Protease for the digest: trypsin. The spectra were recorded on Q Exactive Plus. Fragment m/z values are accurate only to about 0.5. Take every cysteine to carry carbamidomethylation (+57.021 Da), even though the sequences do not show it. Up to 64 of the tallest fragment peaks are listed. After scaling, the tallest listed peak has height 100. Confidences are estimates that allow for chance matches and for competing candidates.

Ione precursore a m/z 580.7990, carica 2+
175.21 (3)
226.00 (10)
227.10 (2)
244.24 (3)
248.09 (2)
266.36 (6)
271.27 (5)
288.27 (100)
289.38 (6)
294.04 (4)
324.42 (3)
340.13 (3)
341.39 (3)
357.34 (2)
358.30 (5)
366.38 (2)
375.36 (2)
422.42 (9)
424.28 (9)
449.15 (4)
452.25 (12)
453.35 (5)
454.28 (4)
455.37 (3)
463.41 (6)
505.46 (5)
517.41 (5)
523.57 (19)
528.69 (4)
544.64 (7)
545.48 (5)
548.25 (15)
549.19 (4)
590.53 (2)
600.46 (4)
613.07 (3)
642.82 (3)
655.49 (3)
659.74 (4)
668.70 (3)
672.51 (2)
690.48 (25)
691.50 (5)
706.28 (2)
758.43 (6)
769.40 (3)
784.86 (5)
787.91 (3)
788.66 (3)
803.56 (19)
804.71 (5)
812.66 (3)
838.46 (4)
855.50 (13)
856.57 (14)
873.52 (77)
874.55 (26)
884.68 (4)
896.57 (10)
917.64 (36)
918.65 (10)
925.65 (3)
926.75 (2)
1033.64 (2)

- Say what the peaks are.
  y2+ 288.27
b8+ 873.52
y8+ 917.64
b8+ M+1 874.55
y6+ 690.48
y7+ 803.56
y9++ 523.57
b8-NH3+ 856.57
b8-H2O+ 855.50
y8+ M+1 918.65
b7+ 758.43
y6+ M+1 691.50
y2-NH3+ 271.27
y7+ M+1 804.71
b3+ 358.30
b5+ 600.46
b3-NH3+ 341.39
y1+ 175.21
b2+ 244.24
y6-H2O+ 672.51

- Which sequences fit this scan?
  DKNLEGTDIR, 0.99